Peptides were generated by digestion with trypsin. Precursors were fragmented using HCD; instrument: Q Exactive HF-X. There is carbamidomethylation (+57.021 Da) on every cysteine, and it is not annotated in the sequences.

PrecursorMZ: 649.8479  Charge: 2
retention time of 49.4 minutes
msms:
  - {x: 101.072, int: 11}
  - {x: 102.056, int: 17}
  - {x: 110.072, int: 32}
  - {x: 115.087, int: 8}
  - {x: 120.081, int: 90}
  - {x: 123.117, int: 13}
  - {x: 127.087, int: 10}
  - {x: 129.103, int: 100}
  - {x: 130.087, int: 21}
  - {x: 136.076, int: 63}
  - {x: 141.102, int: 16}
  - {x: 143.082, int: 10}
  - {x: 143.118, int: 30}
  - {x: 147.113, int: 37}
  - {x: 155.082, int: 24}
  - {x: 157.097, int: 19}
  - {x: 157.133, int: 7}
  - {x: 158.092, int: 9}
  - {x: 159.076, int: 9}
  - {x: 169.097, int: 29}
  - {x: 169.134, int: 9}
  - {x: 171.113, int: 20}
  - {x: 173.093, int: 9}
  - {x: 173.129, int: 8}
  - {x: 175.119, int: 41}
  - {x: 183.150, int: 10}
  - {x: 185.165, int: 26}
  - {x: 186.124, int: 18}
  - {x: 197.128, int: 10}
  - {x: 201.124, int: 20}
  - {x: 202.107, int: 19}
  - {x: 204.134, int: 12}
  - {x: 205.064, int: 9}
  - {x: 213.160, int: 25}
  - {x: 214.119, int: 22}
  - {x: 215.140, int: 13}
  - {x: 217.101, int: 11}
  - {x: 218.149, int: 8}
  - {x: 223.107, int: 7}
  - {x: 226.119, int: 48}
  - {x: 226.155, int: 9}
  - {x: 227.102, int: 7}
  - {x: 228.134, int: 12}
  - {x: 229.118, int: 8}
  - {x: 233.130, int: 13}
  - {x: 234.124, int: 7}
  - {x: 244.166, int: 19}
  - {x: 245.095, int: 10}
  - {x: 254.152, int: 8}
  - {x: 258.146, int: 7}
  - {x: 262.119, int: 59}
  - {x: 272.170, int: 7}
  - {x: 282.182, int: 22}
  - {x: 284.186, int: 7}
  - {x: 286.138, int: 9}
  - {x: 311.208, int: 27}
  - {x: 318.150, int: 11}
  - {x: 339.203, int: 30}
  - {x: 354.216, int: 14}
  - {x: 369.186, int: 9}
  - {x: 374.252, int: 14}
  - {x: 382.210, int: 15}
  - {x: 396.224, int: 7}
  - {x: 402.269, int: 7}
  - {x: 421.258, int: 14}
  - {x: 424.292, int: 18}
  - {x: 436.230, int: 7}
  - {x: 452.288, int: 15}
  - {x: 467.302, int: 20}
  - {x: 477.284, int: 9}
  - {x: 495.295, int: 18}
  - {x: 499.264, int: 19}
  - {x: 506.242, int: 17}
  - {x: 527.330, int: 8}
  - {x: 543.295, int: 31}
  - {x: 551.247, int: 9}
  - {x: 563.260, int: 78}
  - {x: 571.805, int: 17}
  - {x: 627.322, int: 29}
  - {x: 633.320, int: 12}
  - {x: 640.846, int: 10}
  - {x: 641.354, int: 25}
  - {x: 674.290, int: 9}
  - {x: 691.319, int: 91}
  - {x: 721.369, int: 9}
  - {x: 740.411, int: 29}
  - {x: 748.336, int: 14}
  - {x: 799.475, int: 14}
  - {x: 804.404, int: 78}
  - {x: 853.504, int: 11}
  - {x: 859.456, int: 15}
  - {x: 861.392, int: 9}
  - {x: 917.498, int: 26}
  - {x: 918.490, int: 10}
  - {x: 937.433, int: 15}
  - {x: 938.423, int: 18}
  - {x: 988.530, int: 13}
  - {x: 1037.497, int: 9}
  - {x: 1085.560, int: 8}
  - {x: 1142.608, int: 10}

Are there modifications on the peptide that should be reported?
Yes, record oxidation on M11.

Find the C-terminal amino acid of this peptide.
R = arginine.

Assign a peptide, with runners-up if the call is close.
GVGPALIQGPM(ox)SR (0.99)

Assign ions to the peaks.
101.07 -> imm. Q, 129.10 -> a2+, 157.10 -> b2+, 158.09 -> y1-NH3+, 175.12 -> y1+, 186.12 -> a3+, 214.12 -> b3+, 226.12 -> GPA internal, 254.15 -> VGP internal, 282.18 -> PAL internal, 339.20 -> GPAL internal, 354.22 -> a5+, 382.21 -> b5+, 396.22 -> IQGP internal, 467.30 -> a6+, 477.28 -> b6-H2O+, 495.30 -> b6+, 499.26 -> y5-CH4SO+, 506.24 -> y4+, 543.30 -> y10++, 563.26 -> y5+, 571.81 -> y11++, 627.32 -> y6-CH4SO+, 640.85 -> p-H2O++, 674.29 -> y6-NH3+, 691.32 -> y6+, 740.41 -> y7-CH4SO+, 804.40 -> y7+, 917.50 -> y8+, 988.53 -> y9+, 1142.61 -> y11+